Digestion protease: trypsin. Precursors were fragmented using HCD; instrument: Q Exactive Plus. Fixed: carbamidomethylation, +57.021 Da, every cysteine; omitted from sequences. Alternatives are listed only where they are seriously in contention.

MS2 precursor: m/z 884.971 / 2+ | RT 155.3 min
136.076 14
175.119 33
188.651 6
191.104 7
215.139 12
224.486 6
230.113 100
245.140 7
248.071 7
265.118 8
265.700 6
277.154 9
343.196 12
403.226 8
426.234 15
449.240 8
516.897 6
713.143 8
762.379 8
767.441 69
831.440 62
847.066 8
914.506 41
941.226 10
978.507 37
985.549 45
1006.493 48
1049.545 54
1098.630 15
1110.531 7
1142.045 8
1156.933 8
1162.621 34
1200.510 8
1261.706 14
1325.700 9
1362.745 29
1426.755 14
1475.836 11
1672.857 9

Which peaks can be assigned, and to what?
175.119 (y1), 831.440 (y7), 978.507 (y8), 1049.545 (y9), 1162.621 (y10), 1325.700 (y11), 230.113 (b2), 343.196 (b3), 767.441 (y7-CH4SO), 914.506 (y8-CH4SO), 985.549 (y9-CH4SO), 1098.630 (y10-CH4SO), 1362.745 (y12-CH4SO), 426.234 (b4-H2O), 215.139 (int IT), 265.118 (int TY), 277.154 (int YL), 449.240 (int TYLA), 136.076 (imm. Y)

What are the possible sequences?
TQITYLAFPGEM(ox)LLR
Conf.: 99%